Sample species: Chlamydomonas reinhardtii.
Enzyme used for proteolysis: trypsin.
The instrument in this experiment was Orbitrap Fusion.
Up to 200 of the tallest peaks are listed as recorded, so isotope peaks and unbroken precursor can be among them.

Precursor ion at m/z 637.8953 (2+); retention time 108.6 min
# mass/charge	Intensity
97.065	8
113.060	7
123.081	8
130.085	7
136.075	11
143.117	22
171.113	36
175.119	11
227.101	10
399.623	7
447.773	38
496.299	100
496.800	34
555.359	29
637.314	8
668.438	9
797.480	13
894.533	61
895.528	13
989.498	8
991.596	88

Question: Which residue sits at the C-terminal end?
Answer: The residue is arginine (R).

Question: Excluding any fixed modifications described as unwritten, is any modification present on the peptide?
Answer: No, none to report.

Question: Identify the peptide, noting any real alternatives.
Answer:
* AVIPPELPLAVR [very strong]

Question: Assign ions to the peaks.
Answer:
143.12 → a2
171.11 → b2
175.12 → y1
227.10 → internal-PE
447.77 → y8^2
496.30 → y9^2
496.80 → y9^2+i
555.36 → y5
668.44 → y6
797.48 → y7
894.53 → y8
991.60 → y9